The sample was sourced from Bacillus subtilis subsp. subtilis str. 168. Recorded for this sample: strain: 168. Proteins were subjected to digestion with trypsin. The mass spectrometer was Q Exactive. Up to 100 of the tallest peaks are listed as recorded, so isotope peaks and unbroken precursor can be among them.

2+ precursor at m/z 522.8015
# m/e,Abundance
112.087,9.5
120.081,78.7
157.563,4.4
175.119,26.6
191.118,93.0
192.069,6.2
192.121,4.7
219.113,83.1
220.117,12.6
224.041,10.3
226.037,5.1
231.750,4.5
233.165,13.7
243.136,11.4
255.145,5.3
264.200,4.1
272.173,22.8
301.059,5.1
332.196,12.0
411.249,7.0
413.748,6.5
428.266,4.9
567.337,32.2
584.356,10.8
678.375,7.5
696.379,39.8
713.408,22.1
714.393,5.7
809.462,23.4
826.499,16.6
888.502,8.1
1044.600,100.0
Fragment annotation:
y1 +R 175.12
y2 +P 272.17
y3 +R 428.27
y5 +GV 584.36
y6 +E 713.41
y7 +L 826.50
y7²⁺ 413.75
b2 +AF 219.11
b3 +L 332.20
y2-NH3 255.15
y3-NH3 411.25
y5-NH3 567.34
y6-NH3 696.38
y7-NH3 809.46
a2 191.12
parent 1044.60
int LE 243.14
R-NH3 immonium 112.09
F immonium 120.08
a2 13C 192.12
b2 13C 220.12
First choice: AFLEGVRPR 99%
Formula: C47H77N15O12
Calculated mass: 1043.5876 Da
Error: +0.8 ppm
Intensity explained: 89%
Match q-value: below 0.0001
Measured neutral mass: 1043.588 Da
Order not shown by the fragments: A1-F2, G5-V6